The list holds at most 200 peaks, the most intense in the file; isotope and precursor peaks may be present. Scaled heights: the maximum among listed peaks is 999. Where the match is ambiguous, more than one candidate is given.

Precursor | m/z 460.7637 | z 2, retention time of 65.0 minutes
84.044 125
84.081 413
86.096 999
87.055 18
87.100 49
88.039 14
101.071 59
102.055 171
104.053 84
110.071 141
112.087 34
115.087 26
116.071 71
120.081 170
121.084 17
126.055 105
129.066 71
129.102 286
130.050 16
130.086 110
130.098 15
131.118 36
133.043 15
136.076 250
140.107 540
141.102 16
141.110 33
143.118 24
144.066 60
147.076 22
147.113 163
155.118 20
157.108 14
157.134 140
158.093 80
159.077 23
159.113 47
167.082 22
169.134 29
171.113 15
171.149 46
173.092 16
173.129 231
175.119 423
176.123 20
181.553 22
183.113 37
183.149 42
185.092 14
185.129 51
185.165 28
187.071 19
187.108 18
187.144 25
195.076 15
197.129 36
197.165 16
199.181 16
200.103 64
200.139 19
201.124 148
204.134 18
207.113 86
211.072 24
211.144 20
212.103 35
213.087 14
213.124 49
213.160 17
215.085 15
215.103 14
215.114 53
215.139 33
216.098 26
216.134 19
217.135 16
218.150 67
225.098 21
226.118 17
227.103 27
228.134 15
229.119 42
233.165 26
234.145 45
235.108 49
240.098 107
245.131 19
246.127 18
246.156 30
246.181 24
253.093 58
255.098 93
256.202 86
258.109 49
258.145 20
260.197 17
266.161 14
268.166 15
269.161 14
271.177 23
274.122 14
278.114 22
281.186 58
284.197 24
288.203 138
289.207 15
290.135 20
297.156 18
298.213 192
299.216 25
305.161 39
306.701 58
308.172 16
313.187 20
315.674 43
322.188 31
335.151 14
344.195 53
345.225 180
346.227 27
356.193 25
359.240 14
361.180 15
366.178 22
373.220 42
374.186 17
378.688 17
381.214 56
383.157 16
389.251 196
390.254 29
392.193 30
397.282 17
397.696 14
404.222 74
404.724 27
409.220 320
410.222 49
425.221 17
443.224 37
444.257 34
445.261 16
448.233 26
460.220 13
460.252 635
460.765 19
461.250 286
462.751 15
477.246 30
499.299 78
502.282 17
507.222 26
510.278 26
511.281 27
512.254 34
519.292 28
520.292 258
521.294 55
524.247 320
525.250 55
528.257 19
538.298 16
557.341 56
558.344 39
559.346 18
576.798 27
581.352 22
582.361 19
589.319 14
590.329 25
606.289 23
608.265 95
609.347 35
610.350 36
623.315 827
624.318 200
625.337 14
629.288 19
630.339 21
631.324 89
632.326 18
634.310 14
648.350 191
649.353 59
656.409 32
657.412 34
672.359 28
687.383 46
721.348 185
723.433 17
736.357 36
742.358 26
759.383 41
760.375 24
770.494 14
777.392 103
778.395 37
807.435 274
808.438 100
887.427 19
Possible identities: {"LK[+56.0262]VDSFR": "90%"}
Elemental formula: C42H69N11O12 | Precursor error: +0.1 ppm | Matched intensity: 32% | Protein: Proteasome activator complex subunit 3 (PSME3, P61289) | Residues: 13-19 | Taxon: Homo sapiens | Order taken from the database: none
Fragment assignments:
mz,ion
175.119,y1
322.188,y2
409.220,y3
524.247,y4
623.315,y5
807.435,y6
404.222,y6²⁺
298.213,b2
397.282,b3
157.108,y1-H2O
158.093,y1-NH3
305.161,y2-NH3
392.193,y3-NH3
507.222,y4-NH3
606.289,y5-NH3
281.186,b2-NH3
460.765,precursor²⁺
86.096,immonium L/I
88.039,immonium D
112.087,immonium R-NH3
120.081,immonium F
87.100,immonium L/I isotope
121.084,immonium F isotope
176.123,y1 isotope
299.216,b2 isotope
404.724,y6²⁺ isotope
410.222,y3 isotope
525.250,y4 isotope
624.318,y5 isotope
808.438,y6 isotope

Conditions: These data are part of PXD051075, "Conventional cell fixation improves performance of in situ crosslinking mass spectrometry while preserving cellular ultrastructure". The study covers Escherichia coli and Homo sapiens. The peptides come from proteins digested with trypsin. The spectra come from Orbitrap Eclipse, and fragmentation was by HCD.